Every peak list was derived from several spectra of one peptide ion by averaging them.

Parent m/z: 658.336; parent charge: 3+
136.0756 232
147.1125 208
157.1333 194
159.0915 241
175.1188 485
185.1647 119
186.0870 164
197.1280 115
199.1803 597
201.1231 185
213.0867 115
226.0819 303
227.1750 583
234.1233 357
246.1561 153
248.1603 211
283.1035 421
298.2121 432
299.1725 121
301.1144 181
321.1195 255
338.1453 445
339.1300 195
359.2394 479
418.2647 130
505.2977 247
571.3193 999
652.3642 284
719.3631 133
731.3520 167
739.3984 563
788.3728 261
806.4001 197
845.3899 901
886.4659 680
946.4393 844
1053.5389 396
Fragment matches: 175.1188 = y1, 186.0870 = int GQ, 199.1803 = a2, 201.1231 = int VT, 213.0867 = int PD, 227.1750 = b2, 246.1561 = y2, 298.2121 = b3, 299.1725 = int LGQ, 359.2394 = y3, 571.3193 = y5, 731.3520 = y6, 788.3728 = y7, 845.3899 = y8, 946.4393 = y9
Putative IDs:
- ILALGQMSNVTGGC(+57.02)PDLAR | 99%
Modifications: carbamidomethylation on C14 | Theoretical neutral mass: 1971.9870 Da | Matched intensity: 52% | Protein match: Cysteine desulfurase CsdA (csdA, Q46925) | Order not shown by the fragments: L4-V10, P15-D16

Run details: Derived from Escherichia coli. Fragmentation was done with HCD.